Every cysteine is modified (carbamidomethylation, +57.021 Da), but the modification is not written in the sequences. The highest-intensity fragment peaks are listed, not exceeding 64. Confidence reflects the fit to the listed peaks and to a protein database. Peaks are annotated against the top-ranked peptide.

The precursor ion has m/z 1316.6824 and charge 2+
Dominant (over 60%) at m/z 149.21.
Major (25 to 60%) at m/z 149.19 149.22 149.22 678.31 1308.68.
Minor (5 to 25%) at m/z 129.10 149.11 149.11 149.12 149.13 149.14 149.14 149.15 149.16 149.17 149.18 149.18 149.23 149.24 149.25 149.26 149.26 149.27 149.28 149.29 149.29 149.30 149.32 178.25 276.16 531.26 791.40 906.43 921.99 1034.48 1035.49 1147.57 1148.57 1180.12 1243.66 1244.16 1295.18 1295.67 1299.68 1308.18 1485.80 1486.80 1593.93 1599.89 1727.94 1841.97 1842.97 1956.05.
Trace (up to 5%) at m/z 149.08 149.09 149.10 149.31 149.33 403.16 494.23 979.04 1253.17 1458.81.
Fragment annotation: [(276.16, "y(2)"), (494.23, "y(4)"), (678.31, "y(6)"), (791.40, "y(7)"), (906.43, "y(8)"), (1034.48, "y(10)"), (1147.57, "y(11)"), (1485.80, "b(15)"), (1841.97, "b(19)"), (1308.18, "prec-NH3++"), (1035.49, "y(10) isotope"), (1148.57, "y(11) isotope"), (1486.80, "b(15) isotope")]
Matches:
  TAKATPRLASTNSSVLGADLPSSMKE (confidence 90%)
Modified residues: none | Chemical formula: C110H190N32O40S | Error: -1.3 ppm | Share of listed intensity explained: 15% | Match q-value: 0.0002 | From protein: Treacle protein (TCOF1, Q13428) | Order not fixed by the main ion series: T1-V15, G17-A18, P21-S22, S23-M24, K25-E26

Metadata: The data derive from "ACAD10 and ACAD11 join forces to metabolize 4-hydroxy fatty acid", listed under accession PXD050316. The origin of the sample is Homo sapiens. The study examines how ACAD10 and ACAD11 metabolize 4-hydroxy fatty acids and how ACAD10 is internally cleaved during maturation. This dataset contains proteomic analysis of HA-tagged ACAD10 pulled down from HepG2 cells, used to map the internal cleavage site of ACAD10 by searching with trypsin or GluC (semi-specific) digestion settings. Experimental condition: material: cell lysate affinity pull-down; extract: anti-HA pull-down. Enzyme used for proteolysis: Glu-C. The peptide ions were fragmented by HCD; the mass spectrometer was Orbitrap Fusion Lumos.